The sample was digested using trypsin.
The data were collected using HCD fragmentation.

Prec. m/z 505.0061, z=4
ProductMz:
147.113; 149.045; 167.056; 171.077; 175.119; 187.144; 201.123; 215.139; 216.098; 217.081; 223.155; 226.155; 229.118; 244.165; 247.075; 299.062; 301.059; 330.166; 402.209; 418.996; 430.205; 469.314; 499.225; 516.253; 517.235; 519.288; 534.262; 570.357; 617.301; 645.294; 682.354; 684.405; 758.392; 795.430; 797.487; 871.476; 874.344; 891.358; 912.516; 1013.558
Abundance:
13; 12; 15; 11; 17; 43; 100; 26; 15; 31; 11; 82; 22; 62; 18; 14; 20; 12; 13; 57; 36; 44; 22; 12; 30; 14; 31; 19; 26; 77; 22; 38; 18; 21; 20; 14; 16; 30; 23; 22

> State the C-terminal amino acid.
K, that is, lysine.

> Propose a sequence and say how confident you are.
GRSESQMDITDINTPKPK
Estimated confidence: 0.99
Not ruled out: none

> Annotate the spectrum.
- y1 +K, 147.113
- y2 +P, 244.165
- y4 +PK, 469.314
- y5 +T, 570.357
- y6 +N, 684.405
- y7 +I, 797.487
- y8 +D, 912.516
- y9 +T, 1013.558
- b4, 430.205
- b5 +S, 517.235
- b6 +Q, 645.294
- b8 +MD, 891.358
- y2-H2O, 226.155
- b5-H2O, 499.225
- b8-NH3, 874.344
- a4, 402.209
- a6, 617.301
- internal-DIT, 330.166

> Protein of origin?
Neprilysin (MME, F7B8E7), residues 2 to 19.

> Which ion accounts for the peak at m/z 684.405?
m/z 684.405 = y6; the last 6 residues (NTPKPK), charge 1+.

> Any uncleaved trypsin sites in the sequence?
Yes, 1; the enzyme did not cut after R2.